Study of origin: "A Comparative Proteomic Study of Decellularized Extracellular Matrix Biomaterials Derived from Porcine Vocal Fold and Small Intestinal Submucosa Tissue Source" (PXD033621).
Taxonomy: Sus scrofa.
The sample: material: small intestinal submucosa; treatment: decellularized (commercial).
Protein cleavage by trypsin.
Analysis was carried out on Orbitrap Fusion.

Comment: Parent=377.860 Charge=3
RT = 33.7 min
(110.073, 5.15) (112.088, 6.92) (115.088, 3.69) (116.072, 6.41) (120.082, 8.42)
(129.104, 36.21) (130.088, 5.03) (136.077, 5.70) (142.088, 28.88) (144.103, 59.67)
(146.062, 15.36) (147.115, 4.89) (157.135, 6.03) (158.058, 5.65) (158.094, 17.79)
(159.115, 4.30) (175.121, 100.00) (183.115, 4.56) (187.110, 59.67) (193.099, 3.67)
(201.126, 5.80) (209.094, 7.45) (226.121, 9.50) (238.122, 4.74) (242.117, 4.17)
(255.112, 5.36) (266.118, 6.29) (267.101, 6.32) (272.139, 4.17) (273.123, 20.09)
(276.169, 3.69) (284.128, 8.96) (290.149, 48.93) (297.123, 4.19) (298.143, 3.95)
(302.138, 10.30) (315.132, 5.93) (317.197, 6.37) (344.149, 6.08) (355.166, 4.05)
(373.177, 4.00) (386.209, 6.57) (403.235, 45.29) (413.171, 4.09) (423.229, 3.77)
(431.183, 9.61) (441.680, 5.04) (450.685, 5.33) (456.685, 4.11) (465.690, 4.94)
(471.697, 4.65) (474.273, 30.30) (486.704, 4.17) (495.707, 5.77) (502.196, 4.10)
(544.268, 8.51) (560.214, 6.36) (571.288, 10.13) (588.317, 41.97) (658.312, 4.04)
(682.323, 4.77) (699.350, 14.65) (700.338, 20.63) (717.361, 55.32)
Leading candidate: LDK(+58.01)ENALDR
Certainty: 35%
Alternatives: LDK(+58.01)ENAIDR (confidence 35%)
The sequence fits with Ile and with Leu.
Measured neutral mass: 1130.558 Da
Matched peaks (top candidate):
112.088,imm. R-NH3
158.094,y1-NH3
175.121,y1
201.126,a2
272.139,y2-H2O
273.123,y2-NH3
290.149,y2
297.123,internal ENA-H2O
302.138,internal DK(+58.01)
315.132,internal ENA
386.209,y3-NH3
403.235,y3
413.171,internal DK(+58.01)E-H2O
431.183,internal DK(+58.01)E
474.273,y4
544.268,b4
571.288,y5-NH3
588.317,y5
658.312,b5
699.350,y6-H2O
700.338,y6-NH3
717.361,y6